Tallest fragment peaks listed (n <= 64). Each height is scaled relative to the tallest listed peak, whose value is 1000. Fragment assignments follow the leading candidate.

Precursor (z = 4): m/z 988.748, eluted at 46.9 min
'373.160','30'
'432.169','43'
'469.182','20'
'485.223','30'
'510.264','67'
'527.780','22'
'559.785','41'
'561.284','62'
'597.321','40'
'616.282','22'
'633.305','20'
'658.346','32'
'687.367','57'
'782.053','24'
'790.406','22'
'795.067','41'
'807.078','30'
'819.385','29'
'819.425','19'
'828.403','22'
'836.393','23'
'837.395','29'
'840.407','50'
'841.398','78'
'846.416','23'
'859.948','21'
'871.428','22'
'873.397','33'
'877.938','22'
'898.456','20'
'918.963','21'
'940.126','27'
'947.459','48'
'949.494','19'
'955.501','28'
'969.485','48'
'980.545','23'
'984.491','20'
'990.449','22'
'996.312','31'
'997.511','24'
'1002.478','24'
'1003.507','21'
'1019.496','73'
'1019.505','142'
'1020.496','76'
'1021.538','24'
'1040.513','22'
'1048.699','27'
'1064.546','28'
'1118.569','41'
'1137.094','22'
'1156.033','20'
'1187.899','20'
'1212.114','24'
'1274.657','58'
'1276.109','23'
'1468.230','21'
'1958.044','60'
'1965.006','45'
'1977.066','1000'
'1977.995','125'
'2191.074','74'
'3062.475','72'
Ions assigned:
* 432.17 = b4
* 510.26 = y8++
* 559.79 = y9++
* 687.37 = y12++
* 841.40 = b15++
* 947.46 = b17++
* 955.50 = y8-CH4SO
* 984.49 = parent-NH3++++
* 1002.48 = y8-NH3
* 1019.51 = y8
* 1118.57 = y9
* 1274.66 = y11
* 1965.01 = b18
Assignment: SENTLQ[Deamidated]YASTNEKTLIVAPQTAGC[Carbamidomethyl]VGVVPM[Oxidation]QC[Carbamidomethyl]LQVK
P(correct): 30%
Not ruled out: SENTLQYASTN[Deamidated]EKTLIVAPQTAGC[Carbamidomethyl]VGVVPM[Oxidation]QC[Carbamidomethyl]LQVK - 25%; none of these - 45%
These differ only in where the modification sits.
Precursor neutral mass: 3950.963 Da

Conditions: Sample: Chryseobacterium nematophagum. Experimental condition: material: culture supernatant (secreted proteins); genotype: wild type; time: overnight culture; extract: TCA precipitation. Digest: trypsin. Data were collected on timsTOF HT.